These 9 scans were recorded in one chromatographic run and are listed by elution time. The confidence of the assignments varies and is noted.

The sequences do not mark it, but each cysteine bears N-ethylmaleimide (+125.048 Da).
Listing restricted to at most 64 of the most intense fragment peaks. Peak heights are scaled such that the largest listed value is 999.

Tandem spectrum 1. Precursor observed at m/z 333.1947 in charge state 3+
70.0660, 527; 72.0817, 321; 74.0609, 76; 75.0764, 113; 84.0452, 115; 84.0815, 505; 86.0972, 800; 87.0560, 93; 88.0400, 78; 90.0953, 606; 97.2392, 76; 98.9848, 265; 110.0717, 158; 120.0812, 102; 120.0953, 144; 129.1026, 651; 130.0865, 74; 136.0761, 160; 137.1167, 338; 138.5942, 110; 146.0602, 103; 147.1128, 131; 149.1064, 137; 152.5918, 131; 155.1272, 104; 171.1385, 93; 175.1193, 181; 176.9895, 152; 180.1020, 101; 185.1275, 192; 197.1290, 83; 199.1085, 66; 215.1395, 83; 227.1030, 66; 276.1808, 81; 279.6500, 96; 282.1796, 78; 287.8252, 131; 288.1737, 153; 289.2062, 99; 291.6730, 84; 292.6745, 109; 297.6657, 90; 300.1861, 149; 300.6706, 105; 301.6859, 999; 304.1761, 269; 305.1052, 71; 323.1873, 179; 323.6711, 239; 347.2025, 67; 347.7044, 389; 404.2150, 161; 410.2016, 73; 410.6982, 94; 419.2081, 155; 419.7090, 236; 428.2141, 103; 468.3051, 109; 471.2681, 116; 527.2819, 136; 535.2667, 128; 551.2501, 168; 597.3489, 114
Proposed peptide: no confident match

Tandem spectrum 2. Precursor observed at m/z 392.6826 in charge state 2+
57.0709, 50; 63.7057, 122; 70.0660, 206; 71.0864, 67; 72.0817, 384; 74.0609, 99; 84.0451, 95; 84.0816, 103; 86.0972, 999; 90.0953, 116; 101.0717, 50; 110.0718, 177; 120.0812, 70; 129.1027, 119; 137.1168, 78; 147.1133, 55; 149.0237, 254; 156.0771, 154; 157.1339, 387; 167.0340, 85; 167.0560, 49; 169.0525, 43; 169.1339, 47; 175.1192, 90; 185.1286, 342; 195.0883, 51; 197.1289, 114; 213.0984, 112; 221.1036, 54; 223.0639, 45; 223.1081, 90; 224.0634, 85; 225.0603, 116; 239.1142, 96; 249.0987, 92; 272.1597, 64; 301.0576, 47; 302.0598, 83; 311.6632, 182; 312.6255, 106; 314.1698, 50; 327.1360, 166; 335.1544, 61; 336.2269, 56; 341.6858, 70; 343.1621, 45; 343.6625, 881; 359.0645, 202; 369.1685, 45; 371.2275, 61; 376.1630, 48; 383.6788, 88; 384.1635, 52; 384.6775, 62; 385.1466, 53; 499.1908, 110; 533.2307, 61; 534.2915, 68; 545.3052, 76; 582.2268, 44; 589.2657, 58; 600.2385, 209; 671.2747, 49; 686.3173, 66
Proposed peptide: LATN[Deamidated]GNGH
Probability correct: 70%
Not ruled out: LATNGN[Deamidated]GH (25%)
Ions assigned (top candidate): T immonium at 74.0609 | L/I immonium at 86.0972 | H immonium at 110.0718 | y1 at 156.0771 | a2 at 157.1339 | b2 at 185.1286 | y2-H2O at 195.0883 | y2 at 213.0984 | p-H2O++ at 383.6788 | y4 at 384.1635 | y5 at 499.1908 | y6-H2O at 582.2268 | y6 at 600.2385 | y7 at 671.2747

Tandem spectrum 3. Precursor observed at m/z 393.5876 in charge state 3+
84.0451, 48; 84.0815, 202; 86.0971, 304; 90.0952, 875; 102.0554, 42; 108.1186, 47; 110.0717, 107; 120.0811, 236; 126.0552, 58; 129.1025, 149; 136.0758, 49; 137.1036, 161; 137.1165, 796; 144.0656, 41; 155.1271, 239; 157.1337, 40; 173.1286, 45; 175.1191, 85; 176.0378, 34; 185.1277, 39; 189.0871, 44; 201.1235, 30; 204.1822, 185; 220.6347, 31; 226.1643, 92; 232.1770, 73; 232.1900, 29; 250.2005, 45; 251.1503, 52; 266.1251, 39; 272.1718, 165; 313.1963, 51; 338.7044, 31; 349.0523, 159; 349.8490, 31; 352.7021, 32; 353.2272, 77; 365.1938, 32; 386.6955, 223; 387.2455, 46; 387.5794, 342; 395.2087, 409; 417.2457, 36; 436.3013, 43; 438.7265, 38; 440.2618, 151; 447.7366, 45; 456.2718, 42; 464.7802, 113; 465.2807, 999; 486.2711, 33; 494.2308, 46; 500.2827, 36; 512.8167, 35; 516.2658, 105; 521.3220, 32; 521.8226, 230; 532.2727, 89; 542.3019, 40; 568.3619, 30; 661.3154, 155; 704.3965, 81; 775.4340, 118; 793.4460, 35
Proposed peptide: K[Label:13C(6)15N(2)]LPTR[Label:13C(6)15N(4)]EPLAK[Label:13C(6)15N(2)]
Probability correct: 98%
Modifications: a heavy SILAC label on K1, a heavy SILAC label on R5 and a heavy SILAC label on K10
Bond coverage: 5 of 9
Order not shown by the fragments: P3-E6, P7-L8
Ions assigned: E-H2O immonium at 84.0451 | L/I immonium at 86.0971 | E immonium at 102.0554 | y1-H2O at 137.1165 | y1 at 155.1271 | y2 at 226.1643 | b2-H2O at 232.1900 | b2 at 250.2005 | p-H2O+++ at 387.5794 | y4 at 436.3013 | y8-H2O++ at 456.2718 | y8++ at 465.2807 | b9++ at 512.8167 | y9++ at 521.8226 | PTR[Label:13C(6)15N(4)]EPL internal at 704.3965

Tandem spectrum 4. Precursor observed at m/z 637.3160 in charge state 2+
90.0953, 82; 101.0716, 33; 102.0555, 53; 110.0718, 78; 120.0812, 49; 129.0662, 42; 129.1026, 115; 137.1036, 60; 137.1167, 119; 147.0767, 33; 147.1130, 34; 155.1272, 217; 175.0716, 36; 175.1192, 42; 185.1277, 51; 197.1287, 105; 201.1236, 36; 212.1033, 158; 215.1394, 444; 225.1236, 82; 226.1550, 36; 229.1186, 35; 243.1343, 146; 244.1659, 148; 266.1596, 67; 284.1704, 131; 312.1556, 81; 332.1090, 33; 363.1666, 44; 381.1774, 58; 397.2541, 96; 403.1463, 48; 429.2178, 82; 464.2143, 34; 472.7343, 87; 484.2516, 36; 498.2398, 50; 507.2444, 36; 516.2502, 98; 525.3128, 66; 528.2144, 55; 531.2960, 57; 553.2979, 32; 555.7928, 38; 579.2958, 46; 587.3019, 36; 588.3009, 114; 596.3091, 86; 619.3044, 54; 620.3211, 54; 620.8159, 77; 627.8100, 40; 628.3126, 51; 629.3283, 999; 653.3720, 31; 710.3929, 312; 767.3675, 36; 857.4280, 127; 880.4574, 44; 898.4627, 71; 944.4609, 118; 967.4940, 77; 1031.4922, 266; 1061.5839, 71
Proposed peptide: ELSSM[Oxidation]GQQLEK[Label:13C(6)15N(2)]
Probability correct: 99%
Modifications: oxidation on M5 and a heavy SILAC label on K11
Bond coverage: 9 of 10
Order not shown by the fragments: E1-L2
Ions assigned: Q immonium at 101.0716 | a1 at 102.0555 | y1-H2O at 137.1167 | SS-CO internal at 147.0767 | y1 at 155.1272 | SS internal at 175.0716 | LS internal at 201.1236 | a2 at 215.1394 | b2-H2O at 225.1236 | b2 at 243.1343 | y2-H2O at 266.1596 | y2 at 284.1704 | b3-H2O at 312.1556 | y3 at 397.2541 | y7++ at 429.2178 | y8++ at 472.7343 | y9-CH4SO++ at 484.2516 | y9-H2O++ at 507.2444 | y9++ at 516.2502 | y4 at 525.3128 | p-H2O++ at 628.3126 | y5 at 653.3720 | y6 at 710.3929 | y7 at 857.4280 | y8-CH4SO at 880.4574 | y8 at 944.4609 | y9-CH4SO at 967.4940 | y9 at 1031.4922

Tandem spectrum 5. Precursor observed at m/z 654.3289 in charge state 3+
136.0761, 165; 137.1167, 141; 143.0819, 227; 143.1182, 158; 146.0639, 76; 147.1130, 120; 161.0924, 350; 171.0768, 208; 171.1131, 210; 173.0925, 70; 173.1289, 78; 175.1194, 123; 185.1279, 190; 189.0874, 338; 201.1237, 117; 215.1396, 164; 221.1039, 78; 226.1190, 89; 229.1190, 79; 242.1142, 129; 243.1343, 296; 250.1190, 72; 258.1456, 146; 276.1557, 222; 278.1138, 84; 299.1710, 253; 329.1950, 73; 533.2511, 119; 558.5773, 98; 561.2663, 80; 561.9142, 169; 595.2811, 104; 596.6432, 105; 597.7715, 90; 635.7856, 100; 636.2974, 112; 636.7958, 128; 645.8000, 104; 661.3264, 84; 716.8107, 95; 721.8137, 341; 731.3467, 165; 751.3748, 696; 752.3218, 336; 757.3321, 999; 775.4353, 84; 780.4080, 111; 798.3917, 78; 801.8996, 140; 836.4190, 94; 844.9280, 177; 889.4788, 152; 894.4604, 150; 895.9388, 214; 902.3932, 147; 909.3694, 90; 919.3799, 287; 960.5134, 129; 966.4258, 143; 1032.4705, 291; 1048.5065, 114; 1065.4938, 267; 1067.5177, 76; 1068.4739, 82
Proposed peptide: [Delta:H(2)C(2)]-M[Oxidation]VEDKEQVANGEQVSKK
Probability correct: 40%
Not ruled out: none of these (60%)
Ions assigned: a1 at 146.0639 | y1 at 147.1130 | y16+++ at 596.6432 | y7 at 775.4353 | y14++ at 780.4080 | y15-NH3++ at 836.4190 | y15++ at 844.9280 | y8 at 889.4788 | y16++ at 894.4604 | b7 at 902.3932 | y9 at 960.5134

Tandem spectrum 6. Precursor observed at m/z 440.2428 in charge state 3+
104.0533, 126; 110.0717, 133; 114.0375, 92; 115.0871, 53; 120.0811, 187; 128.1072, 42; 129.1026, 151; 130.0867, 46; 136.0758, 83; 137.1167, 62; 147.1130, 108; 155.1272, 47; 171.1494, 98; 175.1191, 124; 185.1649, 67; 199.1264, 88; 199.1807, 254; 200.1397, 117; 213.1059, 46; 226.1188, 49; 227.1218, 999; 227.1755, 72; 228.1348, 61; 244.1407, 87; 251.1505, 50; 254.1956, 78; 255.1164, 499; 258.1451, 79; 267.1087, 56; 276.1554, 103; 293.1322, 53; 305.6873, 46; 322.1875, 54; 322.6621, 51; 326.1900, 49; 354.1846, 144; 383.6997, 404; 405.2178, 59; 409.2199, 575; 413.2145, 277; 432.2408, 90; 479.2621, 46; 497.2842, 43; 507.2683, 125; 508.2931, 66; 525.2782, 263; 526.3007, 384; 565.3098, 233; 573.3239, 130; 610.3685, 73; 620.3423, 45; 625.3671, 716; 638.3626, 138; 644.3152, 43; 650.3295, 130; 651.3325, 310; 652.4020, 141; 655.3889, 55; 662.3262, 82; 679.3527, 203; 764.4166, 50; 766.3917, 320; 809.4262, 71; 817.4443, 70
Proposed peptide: SRPPSLNGVSFR isolated at M+2
Probability correct: 99%
Modifications: none
Bond coverage: 8 of 11
Order not shown by the fragments: S1-R2, P3-S5
Ions assigned: F immonium at 120.0811 | y1 at 175.1191 | b2 at 244.1407 | y2 at 322.1875 | b8++ at 405.2178 | y3 at 409.2199 | a5 at 497.2842 | b5-H2O at 507.2683 | y4 at 508.2931 | b5 at 525.2782 | y5 at 565.3098 | a6 at 610.3685 | b6 at 638.3626 | y6-NH3 at 662.3262 | y6 at 679.3527 | b8 at 809.4262

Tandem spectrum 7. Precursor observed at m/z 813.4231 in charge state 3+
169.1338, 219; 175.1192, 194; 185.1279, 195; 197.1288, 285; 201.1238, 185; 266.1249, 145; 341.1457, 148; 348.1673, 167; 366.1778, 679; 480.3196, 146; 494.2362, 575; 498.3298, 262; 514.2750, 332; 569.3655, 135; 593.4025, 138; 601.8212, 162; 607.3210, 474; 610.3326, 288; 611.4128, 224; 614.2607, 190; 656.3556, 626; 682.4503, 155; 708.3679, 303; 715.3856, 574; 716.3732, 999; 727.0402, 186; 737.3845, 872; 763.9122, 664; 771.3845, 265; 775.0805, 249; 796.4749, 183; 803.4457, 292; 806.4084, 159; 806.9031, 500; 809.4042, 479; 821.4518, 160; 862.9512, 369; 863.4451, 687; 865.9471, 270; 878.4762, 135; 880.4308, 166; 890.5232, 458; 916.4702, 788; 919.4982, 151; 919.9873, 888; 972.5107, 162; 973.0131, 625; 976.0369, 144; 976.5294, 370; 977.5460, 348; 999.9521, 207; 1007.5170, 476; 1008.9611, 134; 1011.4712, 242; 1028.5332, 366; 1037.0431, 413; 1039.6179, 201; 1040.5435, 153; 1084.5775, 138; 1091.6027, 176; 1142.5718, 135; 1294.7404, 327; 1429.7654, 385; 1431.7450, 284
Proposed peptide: DLHQLTIGEPDQNSPLR[Label:13C(6)15N(4)]PFDK[Label:13C(6)15N(2)]
Probability correct: 99%
Modifications: a heavy SILAC label on R17 and a heavy SILAC label on K21
Bond coverage: 14 of 20
Order not shown by the fragments: P10-D11, N13-S14, P15-R17, P18-D20
Ions assigned: a2 at 201.1238 | HQ internal at 266.1249 | PDQ internal at 341.1457 | b3-H2O at 348.1673 | b3 at 366.1778 | b4 at 494.2362 | y4 at 514.2750 | y10-NH3++ at 601.8212 | b5 at 607.3210 | y10++ at 610.3326 | b6 at 708.3679 | y12++ at 716.3732 | y19+++ at 737.3845 | y20+++ at 775.0805 | b7-H2O at 803.4457 | y14++ at 809.4042 | b7 at 821.4518 | y15++ at 865.9471 | b8 at 878.4762 | y7 at 890.5232 | y16++ at 916.4702 | y17++ at 973.0131 | b9 at 1007.5170 | y18-NH3++ at 1028.5332 | y18++ at 1037.0431 | y9 at 1091.6027 | b20++ at 1142.5718 | y12 at 1431.7450

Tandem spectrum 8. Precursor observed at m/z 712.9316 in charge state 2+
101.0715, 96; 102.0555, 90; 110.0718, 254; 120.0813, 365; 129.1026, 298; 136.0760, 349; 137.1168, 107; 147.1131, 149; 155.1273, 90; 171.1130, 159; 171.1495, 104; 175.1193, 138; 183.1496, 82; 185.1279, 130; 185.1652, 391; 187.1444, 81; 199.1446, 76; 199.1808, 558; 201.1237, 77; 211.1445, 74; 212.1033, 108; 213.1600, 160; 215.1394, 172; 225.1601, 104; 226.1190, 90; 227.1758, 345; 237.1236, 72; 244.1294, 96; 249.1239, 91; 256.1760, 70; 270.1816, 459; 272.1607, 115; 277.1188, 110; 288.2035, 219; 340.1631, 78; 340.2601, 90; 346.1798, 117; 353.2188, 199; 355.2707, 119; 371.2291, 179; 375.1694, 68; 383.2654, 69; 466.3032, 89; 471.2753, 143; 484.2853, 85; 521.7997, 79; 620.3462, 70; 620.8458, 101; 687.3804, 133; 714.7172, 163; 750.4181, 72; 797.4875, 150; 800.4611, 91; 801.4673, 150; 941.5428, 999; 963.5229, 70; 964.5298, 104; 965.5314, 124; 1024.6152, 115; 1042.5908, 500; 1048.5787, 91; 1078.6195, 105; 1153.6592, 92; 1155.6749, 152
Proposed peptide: IGVITPLINTN[Deamidated]LR
Probability correct: 70%
Not ruled out: IGVITPLIN[Deamidated]TNLR (25%)
Ions assigned (top candidate): b2 at 171.1130 | y1 at 175.1193 | b3 at 270.1816 | y2 at 288.2035 | a4 at 355.2707 | GVIT internal at 371.2291 | b4 at 383.2654 | b5-H2O at 466.3032 | y8++ at 471.2753 | y9++ at 521.7997 | y8 at 941.5428 | y9 at 1042.5908 | y10 at 1155.6749

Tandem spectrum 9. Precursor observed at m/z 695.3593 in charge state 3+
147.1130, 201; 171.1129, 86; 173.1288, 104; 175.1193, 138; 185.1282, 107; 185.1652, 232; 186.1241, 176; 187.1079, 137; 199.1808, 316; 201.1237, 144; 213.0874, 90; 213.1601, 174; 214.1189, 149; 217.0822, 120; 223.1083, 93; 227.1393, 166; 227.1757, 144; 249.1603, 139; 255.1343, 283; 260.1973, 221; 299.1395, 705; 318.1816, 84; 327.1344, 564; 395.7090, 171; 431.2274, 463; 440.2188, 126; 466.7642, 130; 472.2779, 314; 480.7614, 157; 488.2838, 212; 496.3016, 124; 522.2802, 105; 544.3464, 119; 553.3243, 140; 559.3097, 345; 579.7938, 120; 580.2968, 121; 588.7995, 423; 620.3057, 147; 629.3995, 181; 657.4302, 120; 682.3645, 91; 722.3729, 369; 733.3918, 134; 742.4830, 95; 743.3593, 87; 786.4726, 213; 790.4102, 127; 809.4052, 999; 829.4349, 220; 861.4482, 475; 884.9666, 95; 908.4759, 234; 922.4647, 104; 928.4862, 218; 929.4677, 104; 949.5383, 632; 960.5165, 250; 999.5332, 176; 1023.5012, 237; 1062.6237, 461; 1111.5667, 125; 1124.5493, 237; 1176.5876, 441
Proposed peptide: [Delta:H(2)C(2)]-VELDHLGAVTDVSYSPDLK
Probability correct: 85%
Not ruled out: none of these (15%)
Modifications: an acetaldehyde adduct on the N-terminus
Bond coverage: 14 of 18
Order not shown by the fragments: V1-E2, L3-H5, P16-D17
Ions assigned: y1 at 147.1130 | LG internal at 171.1129 | VT-CO internal at 173.1288 | VS internal at 187.1079 | VT internal at 201.1237 | PD internal at 213.0874 | TD internal at 217.0822 | a2 at 227.1393 | b2 at 255.1343 | y2 at 260.1973 | b7++ at 395.7090 | b8++ at 431.2274 | y4 at 472.2779 | b9++ at 480.7614 | b10-H2O++ at 522.2802 | y5 at 559.3097 | b11-H2O++ at 579.7938 | b11-H2O++ isotope at 580.2968 | b11++ at 588.7995 | b5 at 620.3057 | y6 at 722.3729 | b6 at 733.3918 | b7 at 790.4102 | y7 at 809.4052 | b8 at 861.4482 | y8 at 908.4759 | b9 at 960.5165 | y9 at 1023.5012 | y10 at 1124.5493 | b11 at 1176.5876

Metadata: Sample origin: Drosophila melanogaster. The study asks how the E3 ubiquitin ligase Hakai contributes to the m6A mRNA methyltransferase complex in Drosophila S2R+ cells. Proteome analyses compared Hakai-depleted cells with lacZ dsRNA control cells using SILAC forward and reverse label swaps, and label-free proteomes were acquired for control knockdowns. Conditions of this sample: strain: S2R+; material: cells; silac mix: Hakai knockdown (heavy) vs lacZ control knockdown (light), forward. The proteins had been digested by trypsin. MS instrument: Q Exactive Plus | fragmentation: HCD.